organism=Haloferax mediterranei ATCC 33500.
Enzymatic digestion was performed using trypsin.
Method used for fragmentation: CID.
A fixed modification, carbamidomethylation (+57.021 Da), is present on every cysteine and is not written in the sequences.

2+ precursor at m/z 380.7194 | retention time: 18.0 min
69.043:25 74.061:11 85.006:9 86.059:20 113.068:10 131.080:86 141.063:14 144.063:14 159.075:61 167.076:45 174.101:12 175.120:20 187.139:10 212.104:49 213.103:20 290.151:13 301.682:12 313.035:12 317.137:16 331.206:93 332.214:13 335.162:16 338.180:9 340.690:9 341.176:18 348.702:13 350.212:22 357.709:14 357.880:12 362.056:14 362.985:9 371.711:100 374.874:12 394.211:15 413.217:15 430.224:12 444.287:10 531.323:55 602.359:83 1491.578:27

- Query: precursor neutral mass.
  759.424 Da, which is the difference m/z − 1.00728 multiplied by 2.

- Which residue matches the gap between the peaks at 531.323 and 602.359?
  Gap 71.036: alanine (A), residue mass 71.037.

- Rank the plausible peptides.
  GTASIGVR, probability 99%

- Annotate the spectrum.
  131.080 a(2), 141.063 b(2)-H2O, 159.075 b(2), 175.120 y(1), 212.104 b(3)-H2O, 301.682 y(6)++, 317.137 b(4), 331.206 y(3), 371.711 parent-H2O++, 430.224 b(5), 444.287 y(4), 531.323 y(5), 602.359 y(6)

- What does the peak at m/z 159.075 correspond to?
  Peak at m/z 159.075, assigned b(2): the first 2 residues (GT), charge 1+.